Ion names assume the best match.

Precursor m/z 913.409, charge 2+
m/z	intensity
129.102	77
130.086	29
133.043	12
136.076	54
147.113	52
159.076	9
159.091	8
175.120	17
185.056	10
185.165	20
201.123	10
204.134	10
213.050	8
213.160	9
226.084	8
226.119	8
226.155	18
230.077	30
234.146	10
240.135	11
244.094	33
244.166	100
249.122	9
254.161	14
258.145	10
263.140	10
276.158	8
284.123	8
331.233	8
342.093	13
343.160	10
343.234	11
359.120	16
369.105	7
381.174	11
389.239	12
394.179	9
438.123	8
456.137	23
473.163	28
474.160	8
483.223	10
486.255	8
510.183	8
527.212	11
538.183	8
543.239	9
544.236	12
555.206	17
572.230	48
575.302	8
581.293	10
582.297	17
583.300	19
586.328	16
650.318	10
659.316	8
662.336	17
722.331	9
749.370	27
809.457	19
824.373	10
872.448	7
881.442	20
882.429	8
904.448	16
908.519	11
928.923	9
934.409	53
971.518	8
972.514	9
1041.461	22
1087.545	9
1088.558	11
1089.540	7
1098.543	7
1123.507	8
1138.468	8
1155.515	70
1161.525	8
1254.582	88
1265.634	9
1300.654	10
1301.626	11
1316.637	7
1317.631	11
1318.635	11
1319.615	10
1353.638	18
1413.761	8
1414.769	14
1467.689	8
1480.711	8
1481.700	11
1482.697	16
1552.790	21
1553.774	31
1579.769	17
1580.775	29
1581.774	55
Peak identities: 147.113 (y1), 276.158 (y2), 389.239 (y3), 575.302 (y4), 662.336 (y5), 749.370 (y6), 1041.461 (y8), 1155.515 (y9), 1254.582 (y10), 1353.638 (y11), 1467.689 (y12), 230.077 (b2), 359.120 (b3), 473.163 (b4), 572.230 (b5), 129.102 (y1-H2O), 130.086 (y1-NH3), 258.145 (y2-H2O), 213.050 (b2-NH3), 342.093 (b3-NH3), 456.137 (b4-NH3), 555.206 (b5-NH3), 544.236 (a5), 343.160 (int ENV), 136.076 (immonium Y)
Suggested sequence: DNENVVNEYSSE[Carbamidomethyl]LEK
Confidence: fairly high
Next best: none
Mods: carbamidomethylation on E12
Calculated monoisotopic mass: 1824.8014 Da
Matched intensity: 40%
Backbone bonds with an ion: 12 of 14
Protein: Fibrinogen beta chain (FGB, P02675)
Residues: 164-178
Taxon: Homo sapiens
Residues whose order the peaks leave open: D1-N2, E8-Y9

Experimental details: Sampled organism(s): Homo sapiens. Recorded for this sample: material: wound fluid; clinical group: fingertip amputation wound; treatment: silicone finger cap. Protease for the digest: trypsin. Acquisition instrument: Q Exactive HF.